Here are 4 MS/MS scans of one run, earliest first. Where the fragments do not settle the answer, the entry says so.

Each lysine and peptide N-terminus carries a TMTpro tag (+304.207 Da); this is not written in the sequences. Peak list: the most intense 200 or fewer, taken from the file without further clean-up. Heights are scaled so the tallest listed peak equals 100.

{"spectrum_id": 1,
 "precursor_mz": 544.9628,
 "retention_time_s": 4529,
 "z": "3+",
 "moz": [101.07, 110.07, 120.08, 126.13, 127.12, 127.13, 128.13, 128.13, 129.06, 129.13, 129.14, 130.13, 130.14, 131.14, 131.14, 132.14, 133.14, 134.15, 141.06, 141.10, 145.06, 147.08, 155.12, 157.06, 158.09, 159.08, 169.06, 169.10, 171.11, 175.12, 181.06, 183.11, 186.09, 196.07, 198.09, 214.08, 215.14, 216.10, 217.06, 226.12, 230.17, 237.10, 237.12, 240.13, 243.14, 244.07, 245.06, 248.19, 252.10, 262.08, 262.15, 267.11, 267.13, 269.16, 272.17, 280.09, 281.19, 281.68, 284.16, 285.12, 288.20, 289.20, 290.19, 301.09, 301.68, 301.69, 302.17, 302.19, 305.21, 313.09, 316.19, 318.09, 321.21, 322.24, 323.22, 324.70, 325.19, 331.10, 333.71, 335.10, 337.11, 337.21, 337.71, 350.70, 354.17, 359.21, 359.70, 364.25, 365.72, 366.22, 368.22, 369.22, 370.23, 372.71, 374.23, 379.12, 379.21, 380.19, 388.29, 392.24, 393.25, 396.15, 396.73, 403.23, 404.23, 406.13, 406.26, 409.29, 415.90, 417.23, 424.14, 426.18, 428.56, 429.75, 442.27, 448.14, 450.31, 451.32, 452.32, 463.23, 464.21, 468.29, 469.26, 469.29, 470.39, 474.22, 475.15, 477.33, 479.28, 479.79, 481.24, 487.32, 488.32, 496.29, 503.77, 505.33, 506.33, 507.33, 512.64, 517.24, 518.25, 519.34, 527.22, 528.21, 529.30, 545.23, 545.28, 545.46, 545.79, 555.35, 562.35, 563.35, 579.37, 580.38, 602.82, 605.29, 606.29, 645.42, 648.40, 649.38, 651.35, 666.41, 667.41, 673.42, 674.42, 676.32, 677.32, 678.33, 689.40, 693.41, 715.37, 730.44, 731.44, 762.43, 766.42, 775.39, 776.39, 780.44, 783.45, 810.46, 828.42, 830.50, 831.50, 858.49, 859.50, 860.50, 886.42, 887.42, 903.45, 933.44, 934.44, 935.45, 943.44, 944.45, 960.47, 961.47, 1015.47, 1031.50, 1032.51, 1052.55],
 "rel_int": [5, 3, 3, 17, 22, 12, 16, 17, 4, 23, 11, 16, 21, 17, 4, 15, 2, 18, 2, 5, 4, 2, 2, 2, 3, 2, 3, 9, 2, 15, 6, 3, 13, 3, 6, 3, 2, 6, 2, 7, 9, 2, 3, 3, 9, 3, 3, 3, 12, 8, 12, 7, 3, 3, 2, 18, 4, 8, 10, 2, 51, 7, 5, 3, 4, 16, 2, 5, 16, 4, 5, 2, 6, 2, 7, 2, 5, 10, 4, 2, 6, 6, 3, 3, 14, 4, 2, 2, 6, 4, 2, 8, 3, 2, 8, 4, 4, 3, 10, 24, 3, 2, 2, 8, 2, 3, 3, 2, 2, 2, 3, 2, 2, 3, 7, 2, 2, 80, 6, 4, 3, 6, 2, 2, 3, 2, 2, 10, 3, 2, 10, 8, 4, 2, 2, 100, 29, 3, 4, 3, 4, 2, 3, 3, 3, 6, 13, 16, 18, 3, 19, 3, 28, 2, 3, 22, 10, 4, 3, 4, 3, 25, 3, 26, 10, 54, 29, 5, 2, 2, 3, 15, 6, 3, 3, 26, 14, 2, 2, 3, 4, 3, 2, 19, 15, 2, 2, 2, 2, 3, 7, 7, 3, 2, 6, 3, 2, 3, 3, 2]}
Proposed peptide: SIPAGQVASDDLR (confidence 99%)
Calculated monoisotopic mass: 1631.8803 Da | Backbone bonds with an ion: 12 of 12 | Order not fixed by the main ion series: none
Ion assignments:
m/z 101.07: imm Q
m/z 126.13: reporter ion
m/z 127.12: reporter ion
m/z 127.13: reporter ion
m/z 128.13: reporter ion
m/z 128.13: reporter ion
m/z 129.13: reporter ion
m/z 129.14: reporter ion
m/z 130.13: reporter ion
m/z 130.14: reporter ion
m/z 131.14: reporter ion
m/z 131.14: reporter ion
m/z 132.14: reporter ion
m/z 133.14: reporter ion
m/z 134.15: reporter ion
m/z 158.09: y1-NH3
m/z 175.12: y1
m/z 226.12: internal PAG
m/z 288.20: y2
m/z 289.20: y2 iso1
m/z 305.21: tag ion
m/z 318.09: internal SDD
m/z 354.17: internal PAGQ
m/z 364.25: a1
m/z 392.24: b1
m/z 393.25: b1 iso1
m/z 403.23: y3
m/z 404.23: y3 iso1
m/z 477.33: a2
m/z 487.32: b2-H2O
m/z 488.32: b2-H2O iso1
m/z 505.33: b2
m/z 506.33: b2 iso1
m/z 507.33: b2 iso2
m/z 518.25: y4
m/z 605.29: y5
m/z 606.29: y5 iso1
m/z 645.42: a4
m/z 673.42: b4
m/z 674.42: b4 iso1
m/z 676.32: y6
m/z 677.32: y6 iso1
m/z 678.33: y6 iso2
m/z 730.44: b5
m/z 731.44: b5 iso1
m/z 775.39: y7
m/z 776.39: y7 iso1
m/z 830.50: a6
m/z 831.50: a6 iso1
m/z 858.49: b6
m/z 859.50: b6 iso1
m/z 860.50: b6 iso2
m/z 886.42: y8-NH3
m/z 887.42: y8-NH3 iso1
m/z 903.45: y8
m/z 943.44: y9-NH3
m/z 944.45: y9-NH3 iso1
m/z 960.47: y9
m/z 961.47: y9 iso1
m/z 1031.50: y10
m/z 1032.51: y10 iso1

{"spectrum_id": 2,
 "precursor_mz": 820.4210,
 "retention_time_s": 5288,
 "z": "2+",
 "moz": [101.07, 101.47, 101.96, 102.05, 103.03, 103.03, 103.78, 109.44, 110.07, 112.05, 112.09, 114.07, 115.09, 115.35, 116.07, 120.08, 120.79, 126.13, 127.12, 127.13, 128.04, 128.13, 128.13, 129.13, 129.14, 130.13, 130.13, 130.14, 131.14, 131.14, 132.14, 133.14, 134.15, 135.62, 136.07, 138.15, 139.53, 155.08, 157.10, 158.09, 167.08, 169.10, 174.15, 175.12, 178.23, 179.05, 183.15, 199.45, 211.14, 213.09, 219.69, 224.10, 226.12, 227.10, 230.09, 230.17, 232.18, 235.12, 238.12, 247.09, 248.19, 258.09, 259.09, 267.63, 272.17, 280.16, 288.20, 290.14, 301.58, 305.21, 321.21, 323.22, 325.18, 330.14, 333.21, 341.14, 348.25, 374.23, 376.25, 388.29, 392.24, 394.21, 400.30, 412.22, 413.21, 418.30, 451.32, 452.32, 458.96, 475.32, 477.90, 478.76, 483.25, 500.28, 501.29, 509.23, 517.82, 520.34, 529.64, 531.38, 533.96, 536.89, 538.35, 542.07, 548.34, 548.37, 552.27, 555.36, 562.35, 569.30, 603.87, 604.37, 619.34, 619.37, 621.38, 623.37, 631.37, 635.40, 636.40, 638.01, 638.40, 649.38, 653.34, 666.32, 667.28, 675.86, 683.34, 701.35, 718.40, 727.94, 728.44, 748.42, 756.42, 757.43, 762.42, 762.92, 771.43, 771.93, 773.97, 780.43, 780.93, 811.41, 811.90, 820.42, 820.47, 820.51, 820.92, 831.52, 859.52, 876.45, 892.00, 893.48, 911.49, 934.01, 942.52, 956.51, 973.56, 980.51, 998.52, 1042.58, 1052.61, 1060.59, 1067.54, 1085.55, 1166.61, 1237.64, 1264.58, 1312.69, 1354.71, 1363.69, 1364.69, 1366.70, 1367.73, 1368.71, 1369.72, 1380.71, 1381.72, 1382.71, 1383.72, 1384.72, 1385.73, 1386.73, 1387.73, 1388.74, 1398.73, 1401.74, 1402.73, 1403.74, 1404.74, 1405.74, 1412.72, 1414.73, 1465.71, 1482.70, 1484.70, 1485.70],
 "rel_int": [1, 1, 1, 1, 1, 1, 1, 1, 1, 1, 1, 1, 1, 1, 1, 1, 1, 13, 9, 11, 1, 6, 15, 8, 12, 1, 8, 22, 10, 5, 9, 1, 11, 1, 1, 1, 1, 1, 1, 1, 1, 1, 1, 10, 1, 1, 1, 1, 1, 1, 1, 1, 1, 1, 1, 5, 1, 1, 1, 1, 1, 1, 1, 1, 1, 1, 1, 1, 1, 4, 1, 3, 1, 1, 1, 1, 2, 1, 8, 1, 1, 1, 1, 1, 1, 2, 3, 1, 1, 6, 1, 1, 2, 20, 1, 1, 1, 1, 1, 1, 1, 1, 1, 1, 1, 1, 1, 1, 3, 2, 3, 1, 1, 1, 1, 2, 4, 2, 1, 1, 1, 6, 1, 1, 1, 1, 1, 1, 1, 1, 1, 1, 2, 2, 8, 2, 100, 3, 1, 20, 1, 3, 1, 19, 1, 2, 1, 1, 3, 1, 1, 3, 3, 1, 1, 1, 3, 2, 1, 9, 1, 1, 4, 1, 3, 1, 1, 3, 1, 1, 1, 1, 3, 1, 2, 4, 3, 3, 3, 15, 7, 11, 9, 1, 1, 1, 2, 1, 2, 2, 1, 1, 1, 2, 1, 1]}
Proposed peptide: AVSSPLNS(ph)PLDR (confidence 99%)
Calculated monoisotopic mass: 1638.8303 Da | Backbone bonds with an ion: 9 of 11 | Order not fixed by the main ion series: P5-L6, P9-L10
Ion assignments:
m/z 112.09: imm R-NH3
m/z 126.13: reporter ion
m/z 127.12: reporter ion
m/z 127.13: reporter ion
m/z 128.13: reporter ion
m/z 128.13: reporter ion
m/z 129.13: reporter ion
m/z 129.14: reporter ion
m/z 130.13: reporter ion
m/z 130.13: reporter ion
m/z 130.14: reporter ion
m/z 131.14: reporter ion
m/z 131.14: reporter ion
m/z 132.14: reporter ion
m/z 133.14: reporter ion
m/z 134.15: reporter ion
m/z 158.09: y1-NH3
m/z 175.12: y1
m/z 183.15: internal PL-CO
m/z 211.14: internal PL
m/z 290.14: y2
m/z 305.21: tag ion
m/z 325.18: internal PLN
m/z 348.25: a1
m/z 376.25: b1
m/z 412.22: internal SPLN
m/z 475.32: b2
m/z 483.25: y4-NH3
m/z 500.28: y4
m/z 501.29: y4 iso1
m/z 562.35: b3
m/z 569.30: y5-H3PO4
m/z 621.38: a4
m/z 631.37: b4-H2O
m/z 649.38: b4
m/z 667.28: y5
m/z 683.34: y6-H3PO4
m/z 771.43: p-H3PO4(2+)
m/z 771.93: p-H3PO4(2+) iso1
m/z 811.41: p-H2O(2+)
m/z 820.42: p(2+)
m/z 820.92: p(2+) iso1
m/z 831.52: a6
m/z 859.52: b6
m/z 893.48: y8-H3PO4
m/z 973.56: b7
m/z 980.51: y9-H3PO4
m/z 1042.58: b8-H3PO4
m/z 1067.54: y10-H3PO4
m/z 1166.61: y11-H3PO4
m/z 1264.58: y11
m/z 1367.73: b11-H3PO4
m/z 1465.71: b11

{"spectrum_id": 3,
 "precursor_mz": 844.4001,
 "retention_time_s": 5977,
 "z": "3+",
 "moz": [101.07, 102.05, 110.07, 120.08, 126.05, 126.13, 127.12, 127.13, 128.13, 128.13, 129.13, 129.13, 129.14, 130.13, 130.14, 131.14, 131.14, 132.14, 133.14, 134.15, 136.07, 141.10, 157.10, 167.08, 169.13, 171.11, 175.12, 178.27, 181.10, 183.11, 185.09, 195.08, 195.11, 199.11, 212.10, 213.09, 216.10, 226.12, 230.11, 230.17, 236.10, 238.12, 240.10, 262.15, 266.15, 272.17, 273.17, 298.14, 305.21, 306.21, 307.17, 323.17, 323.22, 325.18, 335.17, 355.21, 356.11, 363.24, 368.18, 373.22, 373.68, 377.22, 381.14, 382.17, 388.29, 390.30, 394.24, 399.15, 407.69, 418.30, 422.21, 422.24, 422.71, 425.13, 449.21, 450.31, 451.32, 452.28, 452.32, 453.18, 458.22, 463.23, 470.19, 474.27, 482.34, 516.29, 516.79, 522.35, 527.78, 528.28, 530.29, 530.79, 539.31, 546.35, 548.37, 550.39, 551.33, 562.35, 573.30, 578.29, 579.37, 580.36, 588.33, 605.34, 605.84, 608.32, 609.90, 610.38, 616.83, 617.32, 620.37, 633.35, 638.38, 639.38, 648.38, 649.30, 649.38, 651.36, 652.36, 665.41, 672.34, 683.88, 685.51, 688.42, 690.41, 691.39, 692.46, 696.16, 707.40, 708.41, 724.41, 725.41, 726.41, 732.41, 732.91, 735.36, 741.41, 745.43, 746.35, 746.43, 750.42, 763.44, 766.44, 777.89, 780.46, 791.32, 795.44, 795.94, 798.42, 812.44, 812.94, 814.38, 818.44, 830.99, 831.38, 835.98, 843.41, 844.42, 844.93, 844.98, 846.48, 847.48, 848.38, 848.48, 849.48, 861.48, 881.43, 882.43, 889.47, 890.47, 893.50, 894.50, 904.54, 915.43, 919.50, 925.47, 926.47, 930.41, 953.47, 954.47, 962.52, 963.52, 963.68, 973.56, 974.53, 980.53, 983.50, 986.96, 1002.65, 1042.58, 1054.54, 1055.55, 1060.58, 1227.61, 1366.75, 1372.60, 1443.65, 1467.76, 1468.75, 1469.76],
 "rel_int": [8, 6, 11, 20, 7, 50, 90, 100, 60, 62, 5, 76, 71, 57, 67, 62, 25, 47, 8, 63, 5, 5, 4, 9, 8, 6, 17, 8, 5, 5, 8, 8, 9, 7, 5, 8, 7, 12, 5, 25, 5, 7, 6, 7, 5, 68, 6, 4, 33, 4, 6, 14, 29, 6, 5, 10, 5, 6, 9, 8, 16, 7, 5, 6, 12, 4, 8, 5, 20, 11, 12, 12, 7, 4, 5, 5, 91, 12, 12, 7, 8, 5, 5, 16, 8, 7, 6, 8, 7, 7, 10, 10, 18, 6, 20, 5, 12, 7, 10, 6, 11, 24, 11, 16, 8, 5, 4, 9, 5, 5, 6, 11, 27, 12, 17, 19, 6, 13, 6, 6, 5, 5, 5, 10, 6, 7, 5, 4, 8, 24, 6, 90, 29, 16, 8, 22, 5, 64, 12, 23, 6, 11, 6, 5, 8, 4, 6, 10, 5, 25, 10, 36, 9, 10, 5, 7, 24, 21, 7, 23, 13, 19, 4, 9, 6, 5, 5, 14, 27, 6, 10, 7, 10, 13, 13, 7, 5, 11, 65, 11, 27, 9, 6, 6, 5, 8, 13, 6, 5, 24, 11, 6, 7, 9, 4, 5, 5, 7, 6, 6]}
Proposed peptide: FSVSPAS(ph)PSSQQTPPPVT(ph)PR (confidence 70%); alternatively FSVSPASPSS(ph)QQTPPPVT(ph)PR (confidence 10%); alternatively FSVSPASPS(ph)SQQTPPPVT(ph)PR (confidence 10%)
Positional isomers that this scan does not fully resolve.
Ion assignments (best match):
m/z 101.07: imm Q
m/z 120.08: imm F
m/z 126.13: reporter ion
m/z 127.12: reporter ion
m/z 127.13: reporter ion
m/z 128.13: reporter ion
m/z 128.13: reporter ion
m/z 129.13: reporter ion
m/z 129.13: reporter ion
m/z 129.14: reporter ion
m/z 130.13: reporter ion
m/z 130.14: reporter ion
m/z 131.14: reporter ion
m/z 131.14: reporter ion
m/z 132.14: reporter ion
m/z 133.14: reporter ion
m/z 134.15: reporter ion
m/z 175.12: y1
m/z 272.17: y2
m/z 273.17: y2 iso1
m/z 305.21: tag ion
m/z 306.21: tag ion iso1
m/z 355.21: y3-H3PO4
m/z 373.22: y7-H3PO4(2+)
m/z 373.68: y6(2+)
m/z 422.21: y7(2+)
m/z 422.71: y7(2+) iso1
m/z 452.28: b1
m/z 453.18: y3
m/z 539.31: b2
m/z 551.33: y5-H3PO4
m/z 610.38: a3
m/z 620.37: b3-H2O
m/z 638.38: b3
m/z 639.38: b3 iso1
m/z 648.38: y6-H3PO4
m/z 649.30: y5
m/z 649.38: y6-H3PO4 iso1
m/z 707.40: b4-H2O
m/z 725.41: b4
m/z 726.41: b4 iso1
m/z 745.43: y7-H3PO4
m/z 746.35: y6
m/z 746.43: y7-H3PO4 iso1
m/z 846.48: y8-H3PO4
m/z 893.50: b6
m/z 894.50: b6 iso1
m/z 962.52: b7-H3PO4
m/z 963.52: b7-H3PO4 iso1
m/z 974.53: y9-H3PO4

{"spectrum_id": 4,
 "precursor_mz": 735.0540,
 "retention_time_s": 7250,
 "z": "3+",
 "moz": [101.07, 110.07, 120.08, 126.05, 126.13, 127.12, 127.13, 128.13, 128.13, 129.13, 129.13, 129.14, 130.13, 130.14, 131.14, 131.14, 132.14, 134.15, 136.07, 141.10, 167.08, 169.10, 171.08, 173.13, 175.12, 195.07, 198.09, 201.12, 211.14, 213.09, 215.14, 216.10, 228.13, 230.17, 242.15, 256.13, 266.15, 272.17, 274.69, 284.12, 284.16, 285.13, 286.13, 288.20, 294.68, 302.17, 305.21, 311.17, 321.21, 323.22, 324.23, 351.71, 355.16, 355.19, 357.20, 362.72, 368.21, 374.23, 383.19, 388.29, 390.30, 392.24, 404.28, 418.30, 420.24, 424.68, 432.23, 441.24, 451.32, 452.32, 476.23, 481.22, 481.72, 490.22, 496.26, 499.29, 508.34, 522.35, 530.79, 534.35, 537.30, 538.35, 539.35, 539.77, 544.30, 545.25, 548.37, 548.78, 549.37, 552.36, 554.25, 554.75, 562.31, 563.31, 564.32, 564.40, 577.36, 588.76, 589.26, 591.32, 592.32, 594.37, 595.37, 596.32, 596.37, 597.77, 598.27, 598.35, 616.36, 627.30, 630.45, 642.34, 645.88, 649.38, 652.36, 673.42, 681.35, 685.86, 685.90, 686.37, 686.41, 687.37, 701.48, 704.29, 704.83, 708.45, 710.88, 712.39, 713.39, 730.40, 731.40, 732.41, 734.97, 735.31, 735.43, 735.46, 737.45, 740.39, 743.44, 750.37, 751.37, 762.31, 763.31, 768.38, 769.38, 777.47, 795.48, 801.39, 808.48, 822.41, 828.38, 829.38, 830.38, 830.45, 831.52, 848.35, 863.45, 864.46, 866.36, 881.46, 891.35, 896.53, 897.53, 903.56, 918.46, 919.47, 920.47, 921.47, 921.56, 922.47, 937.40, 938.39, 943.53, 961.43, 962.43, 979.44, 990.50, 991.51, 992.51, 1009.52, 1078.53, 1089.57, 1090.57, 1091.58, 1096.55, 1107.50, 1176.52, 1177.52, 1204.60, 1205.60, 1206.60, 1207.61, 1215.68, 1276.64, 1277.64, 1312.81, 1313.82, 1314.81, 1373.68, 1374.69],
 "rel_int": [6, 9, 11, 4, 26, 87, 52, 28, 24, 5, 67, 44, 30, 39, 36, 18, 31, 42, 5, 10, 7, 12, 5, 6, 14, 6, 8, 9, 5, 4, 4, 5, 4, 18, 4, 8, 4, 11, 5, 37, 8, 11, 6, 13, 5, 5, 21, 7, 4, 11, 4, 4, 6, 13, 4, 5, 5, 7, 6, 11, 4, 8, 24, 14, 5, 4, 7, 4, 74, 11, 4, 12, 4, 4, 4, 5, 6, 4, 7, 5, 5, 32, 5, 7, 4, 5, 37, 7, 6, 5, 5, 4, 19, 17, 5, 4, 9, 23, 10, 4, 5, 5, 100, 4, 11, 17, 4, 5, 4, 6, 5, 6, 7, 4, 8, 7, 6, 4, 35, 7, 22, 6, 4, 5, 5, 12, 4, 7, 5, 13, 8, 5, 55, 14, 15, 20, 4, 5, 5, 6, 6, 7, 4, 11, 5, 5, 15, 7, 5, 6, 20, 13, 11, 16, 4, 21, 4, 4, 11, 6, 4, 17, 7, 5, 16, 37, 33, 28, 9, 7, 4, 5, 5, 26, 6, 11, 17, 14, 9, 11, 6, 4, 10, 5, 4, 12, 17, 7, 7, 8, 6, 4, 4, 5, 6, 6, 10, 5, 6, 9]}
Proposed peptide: SYS(ph)GSIQSLTSIGSK (confidence 70%); alternatively S(ph)YSGSIQSLTSIGSK (confidence 20%)
Positional isomers that this scan does not fully resolve.
Ion assignments (best match):
m/z 101.07: imm Q
m/z 126.13: reporter ion
m/z 127.12: reporter ion
m/z 127.13: reporter ion
m/z 128.13: reporter ion
m/z 128.13: reporter ion
m/z 129.13: reporter ion
m/z 129.13: reporter ion
m/z 129.14: reporter ion
m/z 130.13: reporter ion
m/z 130.14: reporter ion
m/z 131.14: reporter ion
m/z 131.14: reporter ion
m/z 132.14: reporter ion
m/z 134.15: reporter ion
m/z 136.07: imm Y
m/z 284.16: internal SLT-H2O
m/z 302.17: internal SLT
m/z 305.21: tag ion
m/z 392.24: b1
m/z 451.32: y1
m/z 452.32: y1 iso1
m/z 537.30: b2-H2O
m/z 538.35: y2
m/z 539.35: y2 iso1
m/z 577.36: y3-H2O
m/z 595.37: y3
m/z 596.37: y3 iso1
m/z 681.35: b4-H3PO4
m/z 704.29: b3-H2O
m/z 708.45: y4
m/z 768.38: b5-H3PO4
m/z 769.38: b5-H3PO4 iso1
m/z 777.47: y5-H2O
m/z 795.48: y5
m/z 848.35: b5-H2O
m/z 866.36: b5
m/z 881.46: b6-H3PO4
m/z 896.53: y6
m/z 897.53: y6 iso1
m/z 961.43: b6-H2O
m/z 962.43: b6-H2O iso1
m/z 979.44: b6
m/z 1009.52: b7-H3PO4
m/z 1096.55: b8-H3PO4
m/z 1107.50: b7
m/z 1176.52: b8-H2O
m/z 1177.52: b8-H2O iso1

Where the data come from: Proteins were proteolysed with trypsin. Dissociation method: HCD.